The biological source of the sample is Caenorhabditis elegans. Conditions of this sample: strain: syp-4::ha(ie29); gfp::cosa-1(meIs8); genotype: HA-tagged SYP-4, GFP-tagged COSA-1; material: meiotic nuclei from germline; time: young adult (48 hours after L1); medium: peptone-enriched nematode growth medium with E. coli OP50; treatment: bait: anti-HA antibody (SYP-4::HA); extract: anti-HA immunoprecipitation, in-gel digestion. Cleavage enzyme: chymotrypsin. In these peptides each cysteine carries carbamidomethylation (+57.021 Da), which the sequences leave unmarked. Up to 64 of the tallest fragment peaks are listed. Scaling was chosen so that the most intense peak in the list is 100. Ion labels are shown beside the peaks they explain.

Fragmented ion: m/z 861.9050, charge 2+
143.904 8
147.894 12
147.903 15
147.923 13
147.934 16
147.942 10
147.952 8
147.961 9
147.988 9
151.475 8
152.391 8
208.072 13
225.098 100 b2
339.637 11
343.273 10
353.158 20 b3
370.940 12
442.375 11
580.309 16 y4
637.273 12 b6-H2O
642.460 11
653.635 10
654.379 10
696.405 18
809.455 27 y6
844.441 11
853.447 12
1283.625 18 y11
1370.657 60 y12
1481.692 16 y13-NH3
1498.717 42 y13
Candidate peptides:
* SHQSSQGSDTKERLY, probability 90%
Modifications: none
Elemental formula: C70H111N23O28
Monoisotopic mass: 1721.7969 Da
Precursor mass error: -0.8 ppm
Explained intensity: 56%
Bond coverage: 5 of 14
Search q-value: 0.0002
Source protein: Replication protein A C-terminal domain-containing protein (rpa-2, Q95Y97)
Location: 196-210
Protein's organism: Caenorhabditis elegans
Observed mass: 1721.795 Da